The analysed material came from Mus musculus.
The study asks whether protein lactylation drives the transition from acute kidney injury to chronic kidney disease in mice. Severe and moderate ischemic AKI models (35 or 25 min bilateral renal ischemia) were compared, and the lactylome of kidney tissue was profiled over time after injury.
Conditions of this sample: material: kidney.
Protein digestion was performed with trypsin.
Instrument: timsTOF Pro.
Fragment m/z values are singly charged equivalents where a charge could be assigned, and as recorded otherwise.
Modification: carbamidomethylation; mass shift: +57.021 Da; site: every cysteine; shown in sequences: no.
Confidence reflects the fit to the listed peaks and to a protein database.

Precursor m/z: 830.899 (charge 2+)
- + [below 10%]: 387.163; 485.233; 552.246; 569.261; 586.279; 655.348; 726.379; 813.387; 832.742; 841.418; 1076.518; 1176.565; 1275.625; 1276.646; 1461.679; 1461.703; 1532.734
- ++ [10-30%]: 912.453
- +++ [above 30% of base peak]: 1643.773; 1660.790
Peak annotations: y4 655.35, y5 726.38, y6 841.42, y7 912.45, y9 1176.57, y10 1275.63, y12 1461.70, y13 1532.73, b5 485.23, b6 586.28, b6-NH3 569.26, parent 1660.79
Peptide call: QAGEVTYADAHK(hib)ER - 85% / another sequence or form - 15%
Monoisotopic mass: 1659.7853 Da
Intensity explained: 65%
Cleavages seen: 9 of 13
Measured neutral mass: 1659.783 Da
Order taken from the database: G3-E4, H11-R14